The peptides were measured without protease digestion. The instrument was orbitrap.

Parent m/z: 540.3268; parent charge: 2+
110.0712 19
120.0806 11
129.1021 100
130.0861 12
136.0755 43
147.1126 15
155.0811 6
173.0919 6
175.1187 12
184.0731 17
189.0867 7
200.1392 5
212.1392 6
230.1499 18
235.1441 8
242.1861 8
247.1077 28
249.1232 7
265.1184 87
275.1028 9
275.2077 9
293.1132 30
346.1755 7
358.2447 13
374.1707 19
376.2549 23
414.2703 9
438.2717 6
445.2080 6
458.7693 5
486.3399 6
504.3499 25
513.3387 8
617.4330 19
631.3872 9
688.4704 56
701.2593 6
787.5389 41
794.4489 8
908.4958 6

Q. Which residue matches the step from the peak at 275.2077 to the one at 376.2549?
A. gap=101.0472; residue=threonine (T); residue mass=101.0477

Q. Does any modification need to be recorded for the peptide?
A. No modifications to list.

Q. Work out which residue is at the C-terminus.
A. K = lysine.

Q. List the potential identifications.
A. EYVAIKTKK
Certainty: 99%
Other candidates: none

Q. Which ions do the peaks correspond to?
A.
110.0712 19 ?
120.0806 11 ?
129.1021 100 y(1)-H2O
130.0861 12 y(1)-NH3
136.0755 43 imm(Y)
147.1126 15 y(1)
155.0811 6 ?
173.0919 6 ?
175.1187 12 ?
184.0731 17 ?
189.0867 7 ?
200.1392 5 ?
212.1392 6 int. KT-H2O
230.1499 18 int. KT
235.1441 8 ?
242.1861 8 int. IK
247.1077 28 ?
249.1232 7 ?
265.1184 87 a(2)
275.1028 9 b(2)-H2O
275.2077 9 y(2)
293.1132 30 b(2)
346.1755 7 ?
358.2447 13 y(3)-H2O
374.1707 19 b(3)-H2O
376.2549 23 y(3)
414.2703 9 int. AIKT
438.2717 6 ?
445.2080 6 b(4)-H2O
458.7693 5 ?
486.3399 6 y(4)-H2O
504.3499 25 y(4)
513.3387 8 ?
617.4330 19 y(5)
631.3872 9 ?
688.4704 56 y(6)
701.2593 6 ?
787.5389 41 y(7)
794.4489 8 ?
908.4958 6 ?

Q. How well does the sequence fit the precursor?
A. We calculate m/z 540.3266, so the error is +0.4 ppm.

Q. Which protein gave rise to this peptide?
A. General transcription and DNA repair factor IIH helicase/translocase subunit XPB (ERCC3, P19447), residues 521 to 529.

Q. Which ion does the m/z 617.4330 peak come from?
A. The m/z 617.4330 peak is y(5), meaning the last 5 residues (IKTKK), charge 1+.

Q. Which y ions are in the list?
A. y1, y2, y3, y4, y5, y6 and y7.